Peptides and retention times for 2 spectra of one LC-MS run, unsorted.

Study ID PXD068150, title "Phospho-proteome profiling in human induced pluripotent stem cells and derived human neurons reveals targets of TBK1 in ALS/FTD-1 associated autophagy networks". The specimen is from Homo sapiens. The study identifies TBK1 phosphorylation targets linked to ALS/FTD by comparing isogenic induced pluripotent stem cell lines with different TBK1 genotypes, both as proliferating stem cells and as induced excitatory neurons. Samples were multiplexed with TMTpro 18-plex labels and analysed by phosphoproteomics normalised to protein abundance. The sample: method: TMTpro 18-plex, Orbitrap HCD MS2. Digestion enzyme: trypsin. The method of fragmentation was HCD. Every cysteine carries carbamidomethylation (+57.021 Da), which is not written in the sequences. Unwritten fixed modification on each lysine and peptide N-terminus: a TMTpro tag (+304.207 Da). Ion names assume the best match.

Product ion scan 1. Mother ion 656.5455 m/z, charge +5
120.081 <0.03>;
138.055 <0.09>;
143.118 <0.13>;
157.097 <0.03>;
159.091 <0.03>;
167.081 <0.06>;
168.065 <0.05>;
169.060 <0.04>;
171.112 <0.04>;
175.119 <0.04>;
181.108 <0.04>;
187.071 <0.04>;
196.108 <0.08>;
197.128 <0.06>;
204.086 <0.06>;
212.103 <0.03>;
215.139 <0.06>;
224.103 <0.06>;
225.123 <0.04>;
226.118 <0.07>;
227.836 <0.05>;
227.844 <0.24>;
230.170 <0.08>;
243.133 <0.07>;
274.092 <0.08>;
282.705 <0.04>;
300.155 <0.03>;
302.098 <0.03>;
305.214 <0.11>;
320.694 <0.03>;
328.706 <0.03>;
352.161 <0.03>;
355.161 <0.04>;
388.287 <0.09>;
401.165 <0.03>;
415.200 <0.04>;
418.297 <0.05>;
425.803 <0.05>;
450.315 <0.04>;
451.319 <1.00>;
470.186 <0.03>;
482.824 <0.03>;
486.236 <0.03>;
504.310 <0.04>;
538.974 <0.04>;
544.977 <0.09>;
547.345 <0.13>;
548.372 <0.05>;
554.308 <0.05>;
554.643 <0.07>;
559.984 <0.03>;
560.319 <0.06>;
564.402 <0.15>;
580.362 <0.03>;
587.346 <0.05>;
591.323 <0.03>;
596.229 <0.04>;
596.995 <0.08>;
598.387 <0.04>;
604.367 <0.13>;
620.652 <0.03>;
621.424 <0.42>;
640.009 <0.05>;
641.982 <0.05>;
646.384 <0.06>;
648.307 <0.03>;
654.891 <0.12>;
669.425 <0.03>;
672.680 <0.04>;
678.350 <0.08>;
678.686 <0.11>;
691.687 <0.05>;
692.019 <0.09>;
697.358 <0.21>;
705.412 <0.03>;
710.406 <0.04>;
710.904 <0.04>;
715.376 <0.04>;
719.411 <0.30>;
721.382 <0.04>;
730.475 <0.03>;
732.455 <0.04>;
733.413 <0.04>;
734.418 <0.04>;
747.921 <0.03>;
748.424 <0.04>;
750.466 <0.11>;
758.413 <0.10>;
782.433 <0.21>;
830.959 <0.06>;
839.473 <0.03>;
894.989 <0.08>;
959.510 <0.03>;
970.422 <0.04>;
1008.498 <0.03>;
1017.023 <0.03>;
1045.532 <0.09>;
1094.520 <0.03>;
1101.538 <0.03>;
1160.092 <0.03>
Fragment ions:
y1+ +K: 451.319
y2+ +L: 564.402
y2++: 282.705
y3+ +G: 621.424
y4+ +E: 750.466
b1+ +I: 418.297
b2++ +K: 425.803
b3++ +N: 482.824
b4++ +E: 547.345
b5++ +N: 604.367
b6++ +T: 654.891
b7++ +E: 719.411
b8++ +G: 747.921
b12++: 1008.498
b14++ +DG: 1094.520
y4-H2O+: 732.455
b7-H2O++: 710.406
b7-NH3++: 710.904
b9-H3PO4++: 782.433
b10-H3PO4++: 830.959
b11-H3PO4++: 894.989
b12-H3PO4++: 959.510
b13-H3PO4++: 1017.023
b14-H3PO4++: 1045.532
internal GL-CO: 143.118
internal GV: 157.097
internal EG-H2O: 169.060
internal GL: 171.112
internal EG: 187.071
internal EL-CO: 215.139
internal EL-H2O: 225.123
internal PQ: 226.118
internal EL: 243.133
internal LEG: 300.155
internal EDG: 302.098
internal PQE: 355.161
internal EDGV: 401.165
internal PQED: 470.186
cleaved tag: 305.214
b8++ M+1: 748.424
First choice: IKNENTEGS(ph)PQEDGVELEGLK (confident, 99%)
RT (min): 158.3

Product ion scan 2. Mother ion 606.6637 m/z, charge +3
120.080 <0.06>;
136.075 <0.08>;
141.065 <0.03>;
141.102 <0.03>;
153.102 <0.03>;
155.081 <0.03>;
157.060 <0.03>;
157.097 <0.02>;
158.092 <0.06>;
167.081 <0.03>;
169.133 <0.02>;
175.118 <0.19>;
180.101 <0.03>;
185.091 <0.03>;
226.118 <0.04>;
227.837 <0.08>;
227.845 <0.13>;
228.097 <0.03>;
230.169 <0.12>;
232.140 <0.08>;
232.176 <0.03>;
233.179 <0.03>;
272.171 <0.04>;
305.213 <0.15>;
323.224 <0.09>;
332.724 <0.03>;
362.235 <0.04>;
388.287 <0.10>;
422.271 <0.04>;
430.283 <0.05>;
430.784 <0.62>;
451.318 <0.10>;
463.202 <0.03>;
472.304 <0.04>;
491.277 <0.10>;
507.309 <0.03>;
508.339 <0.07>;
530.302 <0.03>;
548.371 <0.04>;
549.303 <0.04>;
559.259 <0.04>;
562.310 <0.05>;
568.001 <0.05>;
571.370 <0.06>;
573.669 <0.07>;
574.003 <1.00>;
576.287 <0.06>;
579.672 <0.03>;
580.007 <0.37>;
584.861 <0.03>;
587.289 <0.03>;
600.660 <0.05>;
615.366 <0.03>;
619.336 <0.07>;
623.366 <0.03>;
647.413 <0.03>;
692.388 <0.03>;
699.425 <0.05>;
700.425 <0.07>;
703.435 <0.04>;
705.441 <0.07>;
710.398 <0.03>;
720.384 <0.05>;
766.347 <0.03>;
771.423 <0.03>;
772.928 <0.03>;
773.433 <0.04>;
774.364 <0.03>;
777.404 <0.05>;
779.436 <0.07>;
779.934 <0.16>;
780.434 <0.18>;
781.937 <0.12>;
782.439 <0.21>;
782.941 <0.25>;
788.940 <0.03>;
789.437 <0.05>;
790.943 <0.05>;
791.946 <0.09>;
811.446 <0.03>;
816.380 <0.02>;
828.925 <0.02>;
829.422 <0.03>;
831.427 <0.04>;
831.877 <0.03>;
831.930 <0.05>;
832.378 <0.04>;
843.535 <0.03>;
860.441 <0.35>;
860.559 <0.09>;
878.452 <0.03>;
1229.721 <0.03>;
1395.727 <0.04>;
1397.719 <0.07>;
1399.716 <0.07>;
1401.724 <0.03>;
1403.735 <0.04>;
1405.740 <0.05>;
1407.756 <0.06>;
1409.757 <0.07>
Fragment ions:
y1+ +R: 175.118
y2+ +G: 232.140
y3++ +K: 332.724
y5+ +PV: 860.559
y5++: 430.784
b1+ +G: 362.235
b2+ +E: 491.277
b3+ +A: 562.310
b4+ +G: 619.336
b5+ +T: 720.384
b6+ +G: 777.404
y1-NH3+: 158.092
y3-NH3+: 647.413
y5-NH3+: 843.535
y5-NH3++: 422.271
y6-H3PO4++: 472.304
y10-H3PO4+: 1229.721
y10-H3PO4++: 615.366
b7-H3PO4+: 860.441
a5+: 692.388
precursor-H3PO4+++: 574.003
precursor-H2O+++: 600.660
cleaved tag: 305.213
First choice: GEAGTGT(ph)PVKGR (confident, 99%)
RT (min): 89.7